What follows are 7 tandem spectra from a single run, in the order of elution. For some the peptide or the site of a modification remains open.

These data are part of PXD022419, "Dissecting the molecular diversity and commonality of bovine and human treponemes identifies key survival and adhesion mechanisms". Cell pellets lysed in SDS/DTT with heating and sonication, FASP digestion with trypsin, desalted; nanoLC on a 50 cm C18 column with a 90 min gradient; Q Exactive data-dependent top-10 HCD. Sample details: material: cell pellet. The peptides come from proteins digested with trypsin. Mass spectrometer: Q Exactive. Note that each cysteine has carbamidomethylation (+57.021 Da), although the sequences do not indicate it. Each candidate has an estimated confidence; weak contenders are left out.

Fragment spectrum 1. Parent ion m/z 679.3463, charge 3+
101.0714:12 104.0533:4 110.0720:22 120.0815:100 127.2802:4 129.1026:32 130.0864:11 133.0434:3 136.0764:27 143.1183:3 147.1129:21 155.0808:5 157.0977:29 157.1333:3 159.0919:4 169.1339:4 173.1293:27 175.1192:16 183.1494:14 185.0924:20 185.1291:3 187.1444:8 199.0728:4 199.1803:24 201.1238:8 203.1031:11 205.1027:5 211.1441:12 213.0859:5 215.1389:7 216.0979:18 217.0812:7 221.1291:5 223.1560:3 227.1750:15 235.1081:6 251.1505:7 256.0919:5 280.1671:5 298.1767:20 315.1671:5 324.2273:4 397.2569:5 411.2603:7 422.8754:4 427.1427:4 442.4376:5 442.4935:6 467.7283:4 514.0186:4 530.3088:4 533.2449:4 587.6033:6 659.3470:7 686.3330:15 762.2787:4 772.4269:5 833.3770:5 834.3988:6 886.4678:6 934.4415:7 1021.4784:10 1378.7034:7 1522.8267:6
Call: SPILIAGSEFSTFCEHLK, good, 90%
Modifications: only the fixed ones
Explained intensity: 64%
Fragment assignments:
101.0714 12 n/a
104.0533 4 n/a
110.0720 22 imm(H)
120.0815 100 imm(F)
127.2802 4 n/a
129.1026 32 y1-H2O
130.0864 11 y1-NH3
133.0434 3 imm(C(cam))
136.0764 27 n/a
143.1183 3 n/a
147.1129 21 y1
155.0808 5 n/a
157.0977 29 a2
157.1333 3 int. IA-CO
159.0919 4 n/a
169.1339 4 n/a
173.1293 27 n/a
175.1192 16 n/a
183.1494 14 int. PI-CO
185.0924 20 b2
185.1291 3 int. IA
187.1444 8 n/a
199.0728 4 int. SE-H2O
199.1803 24 int. IL-CO
201.1238 8 n/a
203.1031 11 n/a
205.1027 5 n/a
211.1441 12 int. PI
213.0859 5 n/a
215.1389 7 n/a
216.0979 18 int. AGS
217.0812 7 int. SE
221.1291 5 n/a
223.1560 3 int. HL-CO
227.1750 15 int. IL
235.1081 6 int. FS
251.1505 7 int. HL
256.0919 5 n/a
280.1671 5 b3-H2O
298.1767 20 b3
315.1671 5 n/a
324.2273 4 int. PIL
397.2569 5 y3
411.2603 7 b4
422.8754 4 n/a
427.1427 4 int. CEH
442.4376 5 n/a
442.4935 6 n/a
467.7283 4 y7++
514.0186 4 n/a
530.3088 4 n/a
533.2449 4 n/a
587.6033 6 n/a
659.3470 7 n/a
686.3330 15 y5
762.2787 4 n/a
772.4269 5 n/a
833.3770 5 n/a
834.3988 6 n/a
886.4678 6 n/a
934.4415 7 y7
1021.4784 10 y8
1378.7034 7 n/a
1522.8267 6 n/a

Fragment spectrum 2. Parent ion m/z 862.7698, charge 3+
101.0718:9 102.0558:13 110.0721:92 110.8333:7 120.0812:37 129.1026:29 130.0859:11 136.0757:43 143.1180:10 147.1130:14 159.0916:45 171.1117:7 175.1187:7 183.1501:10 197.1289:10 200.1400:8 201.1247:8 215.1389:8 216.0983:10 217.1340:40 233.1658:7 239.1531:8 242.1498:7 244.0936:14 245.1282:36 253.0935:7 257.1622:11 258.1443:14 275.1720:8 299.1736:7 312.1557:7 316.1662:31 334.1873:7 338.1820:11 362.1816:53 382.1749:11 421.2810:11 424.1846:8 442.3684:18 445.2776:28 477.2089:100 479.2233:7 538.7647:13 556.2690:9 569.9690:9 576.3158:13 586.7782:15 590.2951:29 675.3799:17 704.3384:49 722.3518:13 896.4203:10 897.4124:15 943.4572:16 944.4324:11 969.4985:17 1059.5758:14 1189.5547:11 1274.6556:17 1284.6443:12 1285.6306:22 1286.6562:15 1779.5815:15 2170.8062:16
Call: [-17.0265]-QIHDLNKENNLPFAYMVMGIQK, firm, 99%
Modifications: cyclisation to pyroglutamate on the N-terminus
Explained intensity: 73%
Fragment assignments:
101.0718 9 imm(Q)
102.0558 13 imm(E)
110.0721 92 imm(H)
110.8333 7 n/a
120.0812 37 imm(F)
129.1026 29 y1-H2O
130.0859 11 y1-NH3
136.0757 43 imm(Y)
143.1180 10 int. GI-CO
147.1130 14 y1
159.0916 45 n/a
171.1117 7 int. GI
175.1187 7 n/a
183.1501 10 n/a
197.1289 10 a2
200.1400 8 n/a
201.1247 8 n/a
215.1389 8 n/a
216.0983 10 int. EN-CO
217.1340 40 int. PF-CO
233.1658 7 n/a
239.1531 8 n/a
242.1498 7 int. IQ
244.0936 14 int. EN
245.1282 36 int. PF
253.0935 7 int. HD
257.1622 11 y2-H2O
258.1443 14 y2-NH3
275.1720 8 y2
299.1736 7 int. GIQ
312.1557 7 n/a
316.1662 31 int. PFA
334.1873 7 a3
338.1820 11 n/a
362.1816 53 b3
382.1749 11 int. FAY
421.2810 11 n/a
424.1846 8 n/a
442.3684 18 n/a
445.2776 28 y4
477.2089 100 b4
479.2233 7 n/a
538.7647 13 n/a
556.2690 9 n/a
569.9690 9 n/a
576.3158 13 y5
586.7782 15 b10-NH3++
590.2951 29 b5
675.3799 17 y6
704.3384 49 b6
722.3518 13 n/a
896.4203 10 n/a
897.4124 15 n/a
943.4572 16 b8-H2O
944.4324 11 b8-NH3
969.4985 17 y8
1059.5758 14 n/a
1189.5547 11 b10
1274.6556 17 n/a
1284.6443 12 y11
1285.6306 22 b11-NH3
1286.6562 15 n/a
1779.5815 15 n/a
2170.8062 16 n/a

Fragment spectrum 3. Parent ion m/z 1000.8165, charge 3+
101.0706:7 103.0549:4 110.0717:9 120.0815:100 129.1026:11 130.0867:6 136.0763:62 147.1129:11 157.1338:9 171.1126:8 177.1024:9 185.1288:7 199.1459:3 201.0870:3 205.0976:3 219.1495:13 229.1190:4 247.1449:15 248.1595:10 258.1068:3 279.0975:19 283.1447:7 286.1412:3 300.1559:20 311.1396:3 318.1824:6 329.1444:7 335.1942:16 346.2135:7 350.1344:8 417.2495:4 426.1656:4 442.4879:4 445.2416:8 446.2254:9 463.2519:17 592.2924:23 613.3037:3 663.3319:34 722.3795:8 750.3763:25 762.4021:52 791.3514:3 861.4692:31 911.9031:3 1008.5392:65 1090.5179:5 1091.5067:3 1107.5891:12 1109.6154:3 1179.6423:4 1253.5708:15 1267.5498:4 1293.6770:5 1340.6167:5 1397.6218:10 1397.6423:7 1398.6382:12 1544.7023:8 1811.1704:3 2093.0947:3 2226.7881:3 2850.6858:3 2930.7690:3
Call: LADLEAHPENYSGFYDAVFVVAEQSTK, firm, 99%
Modifications: none
Explained intensity: 90%
Fragment assignments:
101.0706 7 imm(Q)
103.0549 4 n/a
110.0717 9 imm(H)
120.0815 100 imm(F)
129.1026 11 y1-H2O
130.0867 6 y1-NH3
136.0763 62 imm(Y)
147.1129 11 y1
157.1338 9 a2
171.1126 8 int. AV
177.1024 9 int. GF-CO
185.1288 7 b2
199.1459 3 int. VV
201.0870 3 int. EA
205.0976 3 int. GF
219.1495 13 int. VF-CO
229.1190 4 int. DL
247.1449 15 int. VF
248.1595 10 y2
258.1068 3 int. EQ
279.0975 19 int. YD
283.1447 7 int. FY-CO
286.1412 3 int. DAV
300.1559 20 b3
311.1396 3 int. FY
318.1824 6 int. AVF
329.1444 7 int. AEQ
335.1942 16 y3
346.2135 7 int. VFV
350.1344 8 int. YDA
417.2495 4 int. AVFV
426.1656 4 int. FYD
442.4879 4 n/a
445.2416 8 y4-H2O
446.2254 9 y4-NH3
463.2519 17 y4
592.2924 23 y5
613.3037 3 n/a
663.3319 34 y6
722.3795 8 a7
750.3763 25 b7
762.4021 52 y7
791.3514 3 n/a
861.4692 31 y8
911.9031 3 b16++
1008.5392 65 y9
1090.5179 5 b10
1091.5067 3 n/a
1107.5891 12 n/a
1109.6154 3 n/a
1179.6423 4 n/a
1253.5708 15 b11
1267.5498 4 n/a
1293.6770 5 y12
1340.6167 5 b12
1397.6218 10 n/a
1397.6423 7 b13
1398.6382 12 n/a
1544.7023 8 b14
1811.1704 3 n/a
2093.0947 3 n/a
2226.7881 3 n/a
2850.6858 3 n/a
2930.7690 3 n/a

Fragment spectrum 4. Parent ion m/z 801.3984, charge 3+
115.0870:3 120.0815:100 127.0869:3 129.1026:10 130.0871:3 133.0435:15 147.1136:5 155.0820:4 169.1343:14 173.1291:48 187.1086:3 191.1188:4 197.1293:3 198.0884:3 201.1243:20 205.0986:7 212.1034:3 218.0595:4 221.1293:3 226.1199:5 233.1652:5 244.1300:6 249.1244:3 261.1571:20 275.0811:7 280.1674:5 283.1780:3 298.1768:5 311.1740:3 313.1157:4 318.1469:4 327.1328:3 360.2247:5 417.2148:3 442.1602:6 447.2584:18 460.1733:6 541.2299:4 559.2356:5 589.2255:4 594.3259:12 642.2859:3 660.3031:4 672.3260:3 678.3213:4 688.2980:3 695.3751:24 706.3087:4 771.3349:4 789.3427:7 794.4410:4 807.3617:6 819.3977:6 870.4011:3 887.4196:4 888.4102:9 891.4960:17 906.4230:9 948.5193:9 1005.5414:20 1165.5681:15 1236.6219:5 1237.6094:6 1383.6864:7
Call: SLFDGGTEVIFACGGPVTFSVNK, firm, 99%
Modifications: only the fixed ones
Explained intensity: 83%
Fragment assignments:
115.0870 3 n/a
120.0815 100 imm(F)
127.0869 3 int. GP-CO
129.1026 10 y1-H2O
130.0871 3 y1-NH3
133.0435 15 imm(C(cam))
147.1136 5 y1
155.0820 4 int. GP
169.1343 14 int. PV-CO
173.1291 48 a2
187.1086 3 int. SV
191.1188 4 n/a
197.1293 3 int. PV
198.0884 3 n/a
201.1243 20 b2
205.0986 7 n/a
212.1034 3 int. GGP
218.0595 4 int. CG
221.1293 3 int. TF-CO
226.1199 5 n/a
233.1652 5 n/a
244.1300 6 y2-NH3
249.1244 3 int. TF
261.1571 20 y2
275.0811 7 int. CGG
280.1674 5 int. PVT-H2O
283.1780 3 n/a
298.1768 5 int. PVT
311.1740 3 int. GGPV
313.1157 4 n/a
318.1469 4 n/a
327.1328 3 n/a
360.2247 5 y3
417.2148 3 n/a
442.1602 6 n/a
447.2584 18 y4
460.1733 6 n/a
541.2299 4 n/a
559.2356 5 n/a
589.2255 4 n/a
594.3259 12 y5
642.2859 3 n/a
660.3031 4 b7-H2O
672.3260 3 n/a
678.3213 4 b7
688.2980 3 n/a
695.3751 24 y6
706.3087 4 n/a
771.3349 4 n/a
789.3427 7 b8-H2O
794.4410 4 y7
807.3617 6 b8
819.3977 6 n/a
870.4011 3 n/a
887.4196 4 n/a
888.4102 9 b9-H2O
891.4960 17 y8
906.4230 9 b9
948.5193 9 y9
1005.5414 20 y10
1165.5681 15 y11
1236.6219 5 y12
1237.6094 6 b12
1383.6864 7 y13

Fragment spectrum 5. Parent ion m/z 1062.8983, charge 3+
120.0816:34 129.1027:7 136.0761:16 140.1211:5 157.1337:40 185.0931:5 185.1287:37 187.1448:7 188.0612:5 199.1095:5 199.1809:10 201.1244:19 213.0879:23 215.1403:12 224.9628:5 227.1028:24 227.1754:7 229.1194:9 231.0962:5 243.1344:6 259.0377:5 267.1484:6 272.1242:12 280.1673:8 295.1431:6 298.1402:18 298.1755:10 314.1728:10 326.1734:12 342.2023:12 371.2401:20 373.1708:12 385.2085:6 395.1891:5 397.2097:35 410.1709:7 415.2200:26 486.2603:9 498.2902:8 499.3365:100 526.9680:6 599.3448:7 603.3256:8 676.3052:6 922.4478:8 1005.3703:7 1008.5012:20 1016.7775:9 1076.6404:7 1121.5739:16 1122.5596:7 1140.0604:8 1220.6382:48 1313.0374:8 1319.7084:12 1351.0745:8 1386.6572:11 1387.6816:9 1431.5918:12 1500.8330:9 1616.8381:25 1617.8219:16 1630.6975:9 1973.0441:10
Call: ALETLTGVDIIIDDTPEAVVISCFDPVRK, good, 90%
Modifications: only the fixed ones
Explained intensity: 68%
Fragment assignments:
120.0816 34 imm(F)
129.1027 7 y1-H2O
136.0761 16 n/a
140.1211 5 n/a
157.1337 40 a2
185.0931 5 int. DP-CO
185.1287 37 b2
187.1448 7 int. TL-CO
188.0612 5 n/a
199.1095 5 int. TP
199.1809 10 int. II-CO
201.1244 19 int. IS
213.0879 23 int. DP
215.1403 12 int. TL
224.9628 5 n/a
227.1028 24 int. PE
227.1754 7 int. II
229.1194 9 int. DI
231.0962 5 int. ET
243.1344 6 int. LE
259.0377 5 n/a
267.1484 6 n/a
272.1242 12 int. GVD
280.1673 8 n/a
295.1431 6 n/a
298.1402 18 int. PEA
298.1755 10 n/a
314.1728 10 b3
326.1734 12 n/a
342.2023 12 int. DII
371.2401 20 n/a
373.1708 12 int. TGVD
385.2085 6 int. GVDI
395.1891 5 n/a
397.2097 35 b4-H2O
410.1709 7 n/a
415.2200 26 b4
486.2603 9 n/a
498.2902 8 n/a
499.3365 100 y4
526.9680 6 n/a
599.3448 7 n/a
603.3256 8 n/a
676.3052 6 n/a
922.4478 8 n/a
1005.3703 7 n/a
1008.5012 20 y8
1016.7775 9 n/a
1076.6404 7 n/a
1121.5739 16 y9
1122.5596 7 n/a
1140.0604 8 n/a
1220.6382 48 y10
1313.0374 8 n/a
1319.7084 12 y11
1351.0745 8 n/a
1386.6572 11 n/a
1387.6816 9 n/a
1431.5918 12 n/a
1500.8330 9 n/a
1616.8381 25 y14
1617.8219 16 n/a
1630.6975 9 n/a
1973.0441 10 n/a

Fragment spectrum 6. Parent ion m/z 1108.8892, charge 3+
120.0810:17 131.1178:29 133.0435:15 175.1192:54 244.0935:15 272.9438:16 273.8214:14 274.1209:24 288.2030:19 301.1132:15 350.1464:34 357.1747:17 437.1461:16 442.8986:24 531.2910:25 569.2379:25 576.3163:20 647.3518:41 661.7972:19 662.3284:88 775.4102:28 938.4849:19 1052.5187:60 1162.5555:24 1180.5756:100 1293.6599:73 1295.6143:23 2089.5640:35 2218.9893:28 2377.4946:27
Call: LCDGNLDPHDILAILGENALQNYLMNEIR, good, 90%
Modifications: only the fixed ones
Explained intensity: 74%
Fragment assignments:
120.0810 17 n/a
131.1178 29 n/a
133.0435 15 imm(C(cam))
175.1192 54 y1
244.0935 15 int. EN
272.9438 16 n/a
273.8214 14 n/a
274.1209 24 b2
288.2030 19 y2
301.1132 15 int. GEN
350.1464 34 int. DPH
357.1747 17 int. NEI
437.1461 16 n/a
442.8986 24 n/a
531.2910 25 y4
569.2379 25 b10++
576.3163 20 int. PHDIL
647.3518 41 int. PHDILA
661.7972 19 n/a
662.3284 88 y5
775.4102 28 y6
938.4849 19 y7
1052.5187 60 y8
1162.5555 24 y9-H2O
1180.5756 100 y9
1293.6599 73 y10
1295.6143 23 n/a
2089.5640 35 n/a
2218.9893 28 n/a
2377.4946 27 n/a

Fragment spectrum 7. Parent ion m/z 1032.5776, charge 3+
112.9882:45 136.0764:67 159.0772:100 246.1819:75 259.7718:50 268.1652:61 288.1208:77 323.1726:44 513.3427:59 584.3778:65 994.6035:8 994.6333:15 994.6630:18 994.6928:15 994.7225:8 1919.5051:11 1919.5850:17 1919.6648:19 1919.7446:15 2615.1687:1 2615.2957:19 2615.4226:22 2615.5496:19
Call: SAEVGIGALTMLTDAATANNTVAIIIAGPIVK, tentative, 60%
Fragment assignments:
112.9882 45 n/a
136.0764 67 n/a
159.0772 100 b2
246.1819 75 y2
259.7718 50 n/a
268.1652 61 int. GPI
288.1208 77 b3
323.1726 44 n/a
513.3427 59 y5
584.3778 65 y6
994.6035 8 n/a
994.6333 15 n/a
994.6630 18 y10
994.6928 15 n/a
994.7225 8 n/a
1919.5051 11 n/a
1919.5850 17 n/a
1919.6648 19 n/a
1919.7446 15 n/a
2615.1687 1 n/a
2615.2957 19 n/a
2615.4226 22 n/a
2615.5496 19 n/a